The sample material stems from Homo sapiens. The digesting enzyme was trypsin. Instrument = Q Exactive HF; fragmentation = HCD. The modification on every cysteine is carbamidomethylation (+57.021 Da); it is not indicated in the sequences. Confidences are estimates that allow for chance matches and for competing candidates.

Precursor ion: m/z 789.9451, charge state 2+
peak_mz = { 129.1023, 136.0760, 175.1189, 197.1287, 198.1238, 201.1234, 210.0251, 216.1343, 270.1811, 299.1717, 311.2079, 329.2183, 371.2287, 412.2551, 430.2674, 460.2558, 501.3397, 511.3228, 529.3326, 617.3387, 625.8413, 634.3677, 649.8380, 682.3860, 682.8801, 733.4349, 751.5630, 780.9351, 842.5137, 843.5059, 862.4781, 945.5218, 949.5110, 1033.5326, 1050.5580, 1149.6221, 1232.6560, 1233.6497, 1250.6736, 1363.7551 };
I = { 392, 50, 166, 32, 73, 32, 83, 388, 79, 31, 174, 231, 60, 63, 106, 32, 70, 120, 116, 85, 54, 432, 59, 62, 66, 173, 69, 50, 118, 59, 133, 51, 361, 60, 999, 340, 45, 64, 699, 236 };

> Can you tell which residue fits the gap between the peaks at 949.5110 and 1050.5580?
It works out to 101.0470, which fits threonine (T) (residue mass 101.0477).

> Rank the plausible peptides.
SKITVTSEVPFSKR
Confidence in the match: very high, 99%

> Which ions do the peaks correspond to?
1050.56,y9
1250.67,y11
634.37,y5
216.13,b2
949.51,y8
1149.62,y10
1363.76,y12
329.22,b3
311.21,b3-H2O
733.43,y6
175.12,y1
862.48,y7
511.32,b5-H2O
529.33,b5
430.27,b4
617.34,y5-NH3
198.12,b2-H2O
501.34,a5
1233.65,y11-NH3
412.26,b4-H2O
682.39,y12++
1033.53,y9-NH3
625.84,y11++
945.52,b9
780.94,precursor-H2O++
1232.66,y11-H2O
460.26,internal-PFSK
197.13,internal-VP
201.12,internal-TV